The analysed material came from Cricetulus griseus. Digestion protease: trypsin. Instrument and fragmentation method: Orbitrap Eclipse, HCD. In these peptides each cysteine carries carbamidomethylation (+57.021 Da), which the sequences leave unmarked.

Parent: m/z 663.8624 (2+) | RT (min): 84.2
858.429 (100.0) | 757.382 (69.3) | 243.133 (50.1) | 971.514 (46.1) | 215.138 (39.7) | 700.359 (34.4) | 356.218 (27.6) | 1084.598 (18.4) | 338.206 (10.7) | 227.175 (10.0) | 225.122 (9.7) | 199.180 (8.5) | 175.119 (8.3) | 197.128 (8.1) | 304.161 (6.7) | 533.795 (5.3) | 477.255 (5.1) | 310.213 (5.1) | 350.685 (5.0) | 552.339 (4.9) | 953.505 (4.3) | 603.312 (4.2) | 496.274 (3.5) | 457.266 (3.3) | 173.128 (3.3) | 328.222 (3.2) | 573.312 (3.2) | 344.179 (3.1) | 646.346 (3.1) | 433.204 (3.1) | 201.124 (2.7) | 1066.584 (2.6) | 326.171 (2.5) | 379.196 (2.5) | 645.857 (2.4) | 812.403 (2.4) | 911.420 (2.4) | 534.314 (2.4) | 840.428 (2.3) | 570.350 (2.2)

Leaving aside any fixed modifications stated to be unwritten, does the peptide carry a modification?
Nope.

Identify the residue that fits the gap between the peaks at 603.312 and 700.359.
Spacing 97.047 -> proline (P), residue mass 97.053.

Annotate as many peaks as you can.
175.119 (y1), 199.180 (internal LL-CO), 215.138 (a2), 225.122 (b2-H2O), 227.175 (internal LL), 243.133 (b2), 304.161 (y2), 328.222 (a3), 338.206 (b3-H2O), 350.685 (y6^2), 356.218 (b3), 379.196 (y7^2), 433.204 (y3), 477.255 (y9-H2O^2), 533.795 (y10-H2O^2), 552.339 (b5-H2O), 570.350 (b5), 603.312 (y5), 700.359 (y6), 757.382 (y7), 840.428 (y8-H2O), 858.429 (y8), 953.505 (y9-H2O), 971.514 (y9), 1066.584 (y10-H2O), 1084.598 (y10)

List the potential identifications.
ELLLTGPGLEER - 99%

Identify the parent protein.
Leucine rich repeat containing 47 (A0A8C2M7L6), residues 84 to 95; the same sequence is also encoded elsewhere (other genes: 2).

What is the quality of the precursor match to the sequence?
Compared with the calculated m/z (663.8668), the error amounts to -6.7 ppm.

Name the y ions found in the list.
y1, y2, y3, y5, y6, y7, y8, y9 and y10.

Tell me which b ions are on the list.
b2, b3 and b5.